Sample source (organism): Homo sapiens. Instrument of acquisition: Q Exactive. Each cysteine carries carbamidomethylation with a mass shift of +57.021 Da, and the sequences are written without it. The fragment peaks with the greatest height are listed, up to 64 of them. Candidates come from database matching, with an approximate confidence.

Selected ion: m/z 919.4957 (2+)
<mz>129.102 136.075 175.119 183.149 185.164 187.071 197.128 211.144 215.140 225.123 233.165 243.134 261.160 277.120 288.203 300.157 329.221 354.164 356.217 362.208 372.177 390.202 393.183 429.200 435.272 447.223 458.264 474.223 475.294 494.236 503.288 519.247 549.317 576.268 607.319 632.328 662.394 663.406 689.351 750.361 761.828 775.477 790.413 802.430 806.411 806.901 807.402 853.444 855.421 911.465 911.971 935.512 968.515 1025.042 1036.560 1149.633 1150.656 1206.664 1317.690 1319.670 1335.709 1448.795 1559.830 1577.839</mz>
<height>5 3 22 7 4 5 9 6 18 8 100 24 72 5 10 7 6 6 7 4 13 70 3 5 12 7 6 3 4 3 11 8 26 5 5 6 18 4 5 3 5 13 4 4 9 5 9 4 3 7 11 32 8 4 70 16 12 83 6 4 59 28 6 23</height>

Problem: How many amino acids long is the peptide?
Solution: The peptide is 15 residues long.

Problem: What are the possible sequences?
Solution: FIELEGLTCLLNFLR - firm

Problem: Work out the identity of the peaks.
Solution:
y1	175.119
internal EG	187.071
internal LT-H2O	197.128
internal LT	215.140
internal IE-H2O	225.123
a2	233.165
internal IE	243.134
b2	261.160
y2	288.203
internal LEG	300.157
internal ELE-H2O	354.164
internal IEL	356.217
a3	362.208
internal ELE	372.177
b3	390.202
internal ELEG	429.200
y3	435.272
a4	475.294
b4	503.288
y4	549.317
b5	632.328
y5	662.394
y5 13C	663.406
b6	689.351
y6	775.477
b7	802.430
y7	935.512
y8	1036.560
y9	1149.633
y9 13C	1150.656
y10	1206.664
y11-H2O	1317.690
y11	1335.709
y12	1448.795
y13-H2O	1559.830
y13	1577.839

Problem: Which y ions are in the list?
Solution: y1, y2, y3, y4, y5, y6, y7, y8, y9, y10, y11, y12 and y13.

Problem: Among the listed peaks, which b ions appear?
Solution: b2, b3, b4, b5, b6 and b7.